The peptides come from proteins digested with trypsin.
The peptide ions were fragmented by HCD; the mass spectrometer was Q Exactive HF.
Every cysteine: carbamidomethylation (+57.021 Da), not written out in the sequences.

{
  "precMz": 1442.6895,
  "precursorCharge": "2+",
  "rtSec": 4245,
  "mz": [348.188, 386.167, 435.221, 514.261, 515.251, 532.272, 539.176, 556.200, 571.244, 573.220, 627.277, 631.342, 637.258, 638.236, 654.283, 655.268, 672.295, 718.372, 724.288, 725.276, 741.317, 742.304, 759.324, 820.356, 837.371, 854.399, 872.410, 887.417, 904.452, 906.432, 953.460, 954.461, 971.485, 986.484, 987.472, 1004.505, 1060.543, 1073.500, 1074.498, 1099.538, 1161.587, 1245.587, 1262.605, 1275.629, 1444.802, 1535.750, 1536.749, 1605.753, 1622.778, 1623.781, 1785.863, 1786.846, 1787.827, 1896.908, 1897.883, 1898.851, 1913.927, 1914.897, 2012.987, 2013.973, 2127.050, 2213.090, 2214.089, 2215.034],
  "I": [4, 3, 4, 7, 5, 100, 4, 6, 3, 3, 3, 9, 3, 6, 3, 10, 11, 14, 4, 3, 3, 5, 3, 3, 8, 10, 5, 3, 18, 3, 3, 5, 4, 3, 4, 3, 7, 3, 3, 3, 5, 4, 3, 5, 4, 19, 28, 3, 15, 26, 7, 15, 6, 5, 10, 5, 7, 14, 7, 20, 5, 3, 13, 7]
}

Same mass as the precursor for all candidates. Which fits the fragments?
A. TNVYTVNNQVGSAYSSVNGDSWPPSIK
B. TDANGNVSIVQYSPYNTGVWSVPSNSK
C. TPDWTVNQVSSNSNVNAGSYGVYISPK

B - TDANGNVSIVQYSPYNTGVWSVPSNSK. Number of matched b and y ions: 4 for A, 22 for B and 0 for C.

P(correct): 0.99
Identified fragments: 532.272 y5+, 1536.749 y14+ isotope, 1623.781 y15+ isotope, 1535.750 y14+, 904.452 y8+, 1622.778 y15+, 718.372 y7+, 672.295 b7+, 655.268 b7-NH3+, 854.399 b9-H2O+, 631.342 y6+, 1785.863 y16+, 1060.543 y10+, 2012.987 y18+, 514.261 y5-H2O+, 1913.927 y17+, 556.200 b6-NH3+, 1161.587 y11+, 1275.629 y12+, 954.461 b10-NH3+, 742.304 b8-NH3+, 515.251 y5-NH3+, 872.410 b9+, 971.485 b10+, 435.221 y4+, 348.188 y3+, 1245.587 b12-NH3+, 654.283 b7-H2O+, 1262.605 b12+, 386.167 int(PSNS), 887.417 y8-NH3+, 953.460 b10-H2O+, 759.324 b8+, 573.220 b6+, 1099.538 b11+, 2213.090 y20+, 741.317 b8-H2O+, 986.484 y9-NH3+, 1605.753 y15-NH3+